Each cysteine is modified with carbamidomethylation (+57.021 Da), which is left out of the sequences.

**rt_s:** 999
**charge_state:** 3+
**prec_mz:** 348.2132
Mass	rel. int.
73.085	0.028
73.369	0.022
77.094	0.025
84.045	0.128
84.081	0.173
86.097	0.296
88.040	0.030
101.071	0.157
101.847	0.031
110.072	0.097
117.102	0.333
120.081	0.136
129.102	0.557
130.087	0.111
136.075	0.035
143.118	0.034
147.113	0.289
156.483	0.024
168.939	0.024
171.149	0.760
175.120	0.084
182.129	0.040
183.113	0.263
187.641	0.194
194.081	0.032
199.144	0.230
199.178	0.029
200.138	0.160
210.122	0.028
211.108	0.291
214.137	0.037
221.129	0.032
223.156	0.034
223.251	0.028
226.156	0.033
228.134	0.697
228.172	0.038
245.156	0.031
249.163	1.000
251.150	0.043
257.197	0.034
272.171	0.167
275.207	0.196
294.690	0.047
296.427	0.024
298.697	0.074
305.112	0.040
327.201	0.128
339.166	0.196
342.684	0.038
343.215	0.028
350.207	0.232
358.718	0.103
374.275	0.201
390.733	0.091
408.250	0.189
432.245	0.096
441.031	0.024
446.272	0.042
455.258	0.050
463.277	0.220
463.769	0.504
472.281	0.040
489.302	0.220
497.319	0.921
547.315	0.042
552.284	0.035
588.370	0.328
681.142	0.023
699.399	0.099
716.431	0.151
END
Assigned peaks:
- 147.113: y1+
- 275.207: y2+
- 374.275: y3+
- 187.641: y3++
- 489.302: y4+
- 245.156: y4++
- 588.370: y5+
- 294.690: y5++
- 716.431: y6+
- 358.718: y6++
- 408.250: y7++
- 472.281: y8++
- 228.134: b2+
- 327.201: b3+
- 455.258: b4+
- 129.102: y1-H2O+
- 130.087: y1-NH3+
- 257.197: y2-H2O+
- 699.399: y6-NH3+
- 350.207: y6-NH3++
- 463.277: y8-H2O++
- 463.769: y8-NH3++
- 210.122: b2-H2O+
- 211.108: b2-NH3+
- 200.138: a2+
- 228.172: internal VK
- 84.045: Q-NH3 immonium
- 84.081: K-NH3 immonium
- 88.040: D immonium
- 101.071: Q immonium
ID: VQVQVDVKK (confidence 0.99)
Modifications: none; Molecular formula: C46H83N13O14; Calculated mass: 1041.6182 Da; Precursor error: -0.5 ppm; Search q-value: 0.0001

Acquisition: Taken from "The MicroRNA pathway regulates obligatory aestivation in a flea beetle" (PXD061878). The sample was obtained from Psylliodes chrysocephalus. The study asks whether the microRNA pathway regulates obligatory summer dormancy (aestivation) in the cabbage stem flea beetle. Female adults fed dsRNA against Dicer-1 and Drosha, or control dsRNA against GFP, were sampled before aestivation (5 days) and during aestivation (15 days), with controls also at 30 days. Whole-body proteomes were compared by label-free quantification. Enzyme used for proteolysis: trypsin. Fragment spectra were generated by HCD and measured on Q Exactive.